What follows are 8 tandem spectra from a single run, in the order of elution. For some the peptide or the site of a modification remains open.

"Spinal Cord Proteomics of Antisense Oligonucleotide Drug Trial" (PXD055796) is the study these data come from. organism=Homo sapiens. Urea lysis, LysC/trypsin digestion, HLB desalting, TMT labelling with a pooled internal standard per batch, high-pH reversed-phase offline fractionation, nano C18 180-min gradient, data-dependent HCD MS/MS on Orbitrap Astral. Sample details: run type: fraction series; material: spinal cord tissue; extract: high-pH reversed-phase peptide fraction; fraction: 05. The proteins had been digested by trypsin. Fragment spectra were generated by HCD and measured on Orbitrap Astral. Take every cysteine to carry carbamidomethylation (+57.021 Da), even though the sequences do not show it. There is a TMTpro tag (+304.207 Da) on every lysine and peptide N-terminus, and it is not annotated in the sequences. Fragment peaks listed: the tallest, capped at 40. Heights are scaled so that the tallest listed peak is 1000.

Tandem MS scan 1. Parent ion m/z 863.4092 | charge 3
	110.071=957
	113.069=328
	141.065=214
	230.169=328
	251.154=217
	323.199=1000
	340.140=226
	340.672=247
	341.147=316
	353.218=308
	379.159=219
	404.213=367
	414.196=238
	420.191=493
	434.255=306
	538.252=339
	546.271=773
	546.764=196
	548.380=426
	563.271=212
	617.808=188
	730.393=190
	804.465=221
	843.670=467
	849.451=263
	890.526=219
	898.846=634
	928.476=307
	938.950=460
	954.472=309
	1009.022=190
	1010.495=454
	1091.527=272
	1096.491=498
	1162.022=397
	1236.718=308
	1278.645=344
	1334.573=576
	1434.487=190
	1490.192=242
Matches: not identified

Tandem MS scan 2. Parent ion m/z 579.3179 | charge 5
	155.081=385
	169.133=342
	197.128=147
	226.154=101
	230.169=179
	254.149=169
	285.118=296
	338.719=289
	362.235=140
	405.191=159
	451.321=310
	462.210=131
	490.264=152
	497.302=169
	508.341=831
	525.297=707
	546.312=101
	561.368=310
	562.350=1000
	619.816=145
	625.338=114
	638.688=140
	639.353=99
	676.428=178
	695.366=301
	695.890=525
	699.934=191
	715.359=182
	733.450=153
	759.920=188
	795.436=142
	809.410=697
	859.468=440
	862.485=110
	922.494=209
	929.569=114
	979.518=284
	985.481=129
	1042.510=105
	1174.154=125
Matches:
* GYP[+15.9949]GNIGPVGAAGAP[+15.9949]GPHGPVGPAGK (confidence 0.65)
* another sequence or form (confidence 0.35)
Peak identities:
155.081,int(GP)
169.133,int(PV-CO)
197.128,int(PV)
254.149,int(GPV)
285.118,int(P[+15.9949]GN)
338.719,y4²⁺
362.235,b1
451.321,y1
462.210,int(P[+15.9949]GPHG)
497.302,a2
508.341,y2
525.297,b2
561.368,y3-H2O
562.350,y3-NH3
638.688,y19³⁺
676.428,y4
695.366,b4
695.890,y12²⁺
733.450,y5
759.920,y14²⁺
795.436,y15²⁺
809.410,b5
859.468,y17²⁺
922.494,b6
929.569,y7
979.518,b7

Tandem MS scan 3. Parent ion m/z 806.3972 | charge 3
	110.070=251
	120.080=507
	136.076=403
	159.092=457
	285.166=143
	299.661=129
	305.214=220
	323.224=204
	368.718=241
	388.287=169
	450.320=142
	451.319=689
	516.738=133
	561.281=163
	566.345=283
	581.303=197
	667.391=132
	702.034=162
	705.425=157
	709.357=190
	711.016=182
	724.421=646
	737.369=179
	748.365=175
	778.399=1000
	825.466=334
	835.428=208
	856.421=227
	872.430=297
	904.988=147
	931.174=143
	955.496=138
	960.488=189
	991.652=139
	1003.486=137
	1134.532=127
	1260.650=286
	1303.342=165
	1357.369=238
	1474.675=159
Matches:
* EM[+15.9949]QYFMQQWTGTN[+0.9840]K (confidence 0.60)
* EMQYFMQQW[+15.9949]TGTN[+0.9840]K (confidence 0.25)
* EMQYFM[+15.9949]QQWTGTN[+0.9840]K (confidence 0.10)
From protein: Microtubule-associated protein 1B (MAP1B, P46821)
Peak identities, assuming the first:
120.080,imm F
136.076,imm Y
159.092,imm W
305.214,whole tag
451.319,y1
566.345,y2
581.303,b2
667.391,y3
709.357,b3
724.421,y4
825.466,y5
872.430,b4
955.496,b5-CH4SO

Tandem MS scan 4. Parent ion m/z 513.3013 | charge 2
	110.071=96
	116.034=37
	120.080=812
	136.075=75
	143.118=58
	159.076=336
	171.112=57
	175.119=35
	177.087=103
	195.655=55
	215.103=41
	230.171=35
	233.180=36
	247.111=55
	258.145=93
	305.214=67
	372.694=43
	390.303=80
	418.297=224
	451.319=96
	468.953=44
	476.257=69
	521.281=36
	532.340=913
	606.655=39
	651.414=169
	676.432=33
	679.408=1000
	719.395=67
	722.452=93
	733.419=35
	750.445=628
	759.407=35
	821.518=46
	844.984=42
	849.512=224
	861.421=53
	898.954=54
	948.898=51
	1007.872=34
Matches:
* LNFAVAS (confidence 0.95)
Calculated monoisotopic mass: 1024.5878 Da; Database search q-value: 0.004; From protein: Protein disulfide-isomerase A3 (PDIA3, P30101)
Peak identities:
120.080,imm F
143.118,int(AV-CO)
159.076,y2-H2O
171.112,int(AV)
177.087,y2
258.145,y3-H2O
305.214,whole tag
390.303,a1
418.297,b1
532.340,b2
651.414,a3
679.408,b3
722.452,a4
733.419,b4-NH3
750.445,b4
821.518,a5
849.512,b5

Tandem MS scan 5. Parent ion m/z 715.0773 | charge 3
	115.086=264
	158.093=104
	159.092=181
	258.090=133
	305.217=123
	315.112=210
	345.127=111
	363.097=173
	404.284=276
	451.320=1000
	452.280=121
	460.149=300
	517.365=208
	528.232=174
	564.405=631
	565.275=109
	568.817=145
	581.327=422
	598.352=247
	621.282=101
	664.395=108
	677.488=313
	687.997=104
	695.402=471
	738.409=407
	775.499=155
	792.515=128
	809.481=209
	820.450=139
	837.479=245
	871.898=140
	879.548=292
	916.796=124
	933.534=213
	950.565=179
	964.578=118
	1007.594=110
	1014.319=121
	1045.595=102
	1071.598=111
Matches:
* FER[+0.9840]VLGPCSDILK (confidence 0.90)
Calculated monoisotopic mass: 2142.2004 Da; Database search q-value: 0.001; From protein: cAMP-dependent protein kinase type I-alpha regulatory subunit (PRKAR1A, P10644)
Peak identities:
258.090,int(PC)
305.217,whole tag
315.112,int(GPC)
363.097,int(CSD)
451.320,y1
452.280,b1
460.149,int(PCSD)
564.405,y2
568.817,y7²⁺
581.327,b2
677.488,y3
738.409,b3
792.515,y4
809.481,a4
820.450,b4-NH3
837.479,b4
879.548,y5
933.534,b5-NH3
950.565,b5
1007.594,b6

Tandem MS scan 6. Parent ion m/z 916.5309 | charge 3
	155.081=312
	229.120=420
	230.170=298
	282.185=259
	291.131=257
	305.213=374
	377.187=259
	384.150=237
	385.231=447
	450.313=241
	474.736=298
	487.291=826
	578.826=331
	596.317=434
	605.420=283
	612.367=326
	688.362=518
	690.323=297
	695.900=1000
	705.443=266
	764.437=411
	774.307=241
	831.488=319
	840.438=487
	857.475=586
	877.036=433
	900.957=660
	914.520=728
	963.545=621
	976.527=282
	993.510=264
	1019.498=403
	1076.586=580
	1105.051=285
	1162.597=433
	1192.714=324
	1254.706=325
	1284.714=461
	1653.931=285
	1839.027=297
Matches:
* KQNDQVSFASLVEELK (confidence 0.35)
* another sequence or form (confidence 0.65)
Peak identities:
305.213,whole tag
695.900,b7-H2O²⁺
857.475,b10²⁺
963.545,b12²⁺
1192.714,y8
1653.931,y12

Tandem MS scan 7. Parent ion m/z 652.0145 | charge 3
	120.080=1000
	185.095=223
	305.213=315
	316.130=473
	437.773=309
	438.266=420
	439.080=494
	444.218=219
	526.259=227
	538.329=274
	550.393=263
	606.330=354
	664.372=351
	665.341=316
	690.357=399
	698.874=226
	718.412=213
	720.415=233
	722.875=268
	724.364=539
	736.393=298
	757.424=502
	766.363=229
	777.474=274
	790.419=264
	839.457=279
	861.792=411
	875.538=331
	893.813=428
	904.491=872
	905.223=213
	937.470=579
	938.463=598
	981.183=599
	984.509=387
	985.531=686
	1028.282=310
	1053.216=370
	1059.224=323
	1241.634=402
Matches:
* LMDGSEIFSLLES[-18.0106]AR (confidence 0.20)
* LMDGSEIFSLLE[-18.0106]SAR (confidence 0.15)
* LMDGSEIFS[-18.0106]LLESAR (confidence 0.05)
* another sequence or form (confidence 0.60)
Peak identities, assuming the first:
120.080,imm F
305.213,whole tag
444.218,y4
664.372,b3
757.424,y7
790.419,b5-H2O
904.491,y8
937.470,b6

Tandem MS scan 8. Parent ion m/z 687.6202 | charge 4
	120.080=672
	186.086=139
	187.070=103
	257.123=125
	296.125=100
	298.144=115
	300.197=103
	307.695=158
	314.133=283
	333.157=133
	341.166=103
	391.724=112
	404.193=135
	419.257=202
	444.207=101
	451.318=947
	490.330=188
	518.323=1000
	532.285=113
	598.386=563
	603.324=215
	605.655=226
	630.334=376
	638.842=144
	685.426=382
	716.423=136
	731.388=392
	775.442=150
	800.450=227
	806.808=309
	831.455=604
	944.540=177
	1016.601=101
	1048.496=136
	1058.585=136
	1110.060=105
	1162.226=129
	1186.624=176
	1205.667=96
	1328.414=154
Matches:
* NVPTDINFANAVSDALDSFK picked at isotope +1 (confidence 0.99)
Calculated monoisotopic mass: 2745.4471 Da; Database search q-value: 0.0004; From protein: Glycerophosphocholine cholinephosphodiesterase ENPP6 (ENPP6, Q6UWR7)
Peak identities:
120.080,imm F
186.086,int(AN)
187.070,int(DA)
257.123,int(ANA)
296.125,int(PTD-H2O)
314.133,int(PTD)
333.157,int(NFA)
391.724,y4-H2O²⁺
404.193,int(FANA)
419.257,b1
444.207,int(TDIN)
451.318,y1
490.330,a2
518.323,b2
598.386,y2
685.426,y3
716.423,b4
800.450,y4
831.455,b5
944.540,b6
1058.585,b7
1186.624,y8
1205.667,b8